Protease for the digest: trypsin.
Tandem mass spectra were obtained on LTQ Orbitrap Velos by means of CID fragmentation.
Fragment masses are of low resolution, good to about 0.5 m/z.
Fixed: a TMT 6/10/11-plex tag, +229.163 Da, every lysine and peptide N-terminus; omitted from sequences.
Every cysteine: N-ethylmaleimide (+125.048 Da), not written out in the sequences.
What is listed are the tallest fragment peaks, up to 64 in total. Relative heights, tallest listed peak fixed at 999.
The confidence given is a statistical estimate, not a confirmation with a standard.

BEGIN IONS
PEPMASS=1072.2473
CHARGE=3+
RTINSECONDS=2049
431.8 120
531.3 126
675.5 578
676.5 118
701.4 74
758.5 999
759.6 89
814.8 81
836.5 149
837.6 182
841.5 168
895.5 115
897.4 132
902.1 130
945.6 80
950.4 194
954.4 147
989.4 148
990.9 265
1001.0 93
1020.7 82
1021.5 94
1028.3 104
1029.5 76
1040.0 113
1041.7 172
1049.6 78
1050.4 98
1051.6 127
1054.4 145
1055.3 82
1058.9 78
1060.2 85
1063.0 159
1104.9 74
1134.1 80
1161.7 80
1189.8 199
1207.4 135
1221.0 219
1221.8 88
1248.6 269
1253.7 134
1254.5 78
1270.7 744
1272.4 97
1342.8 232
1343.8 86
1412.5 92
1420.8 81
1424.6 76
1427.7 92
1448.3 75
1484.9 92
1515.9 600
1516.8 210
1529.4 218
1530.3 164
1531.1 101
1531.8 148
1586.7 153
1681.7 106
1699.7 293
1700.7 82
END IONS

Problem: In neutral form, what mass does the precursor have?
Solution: Neutral mass = 3 × (m/z − 1.00728) = 3213.720 Da.

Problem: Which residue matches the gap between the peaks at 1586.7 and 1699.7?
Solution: Gap of 113.0 observed, consistent with residue mass 113.1 for leucine or isoleucine (L/I).

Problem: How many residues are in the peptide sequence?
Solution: 27 residues in total.

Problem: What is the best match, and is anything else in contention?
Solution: MAVTSSSGGSSGSSSSIPSAEKVPTTK
P(correct): 99%

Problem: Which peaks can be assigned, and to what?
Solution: y4 at 675.5 | y10 at 1515.9 | y10²⁺ at 758.5 | y13²⁺ +SSI at 902.1 | y14²⁺ +S at 945.6 | y18²⁺ at 1104.9 | y20²⁺ +GG at 1161.7 | y22²⁺ +SS at 1248.6 | y24²⁺ +TS at 1342.8 | y24³⁺ at 895.5 | y26²⁺ +AV at 1427.7 | b3 +MAV at 531.3 | b8 at 950.4 | b14 at 1412.5 | b16 +SS at 1586.7 | b17 +I at 1699.7 | b22²⁺ at 1221.0 | b23²⁺ +V at 1270.7 | b5-H2O at 701.4 | b17-H2O at 1681.7 | b17-H2O²⁺ at 841.5 | b9-H2O or y15²⁺ at 989.4 | y4 iso1 at 676.5 | y10 iso1 at 1516.8 | b17 iso1 at 1700.7

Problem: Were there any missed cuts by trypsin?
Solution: 1, located after K22.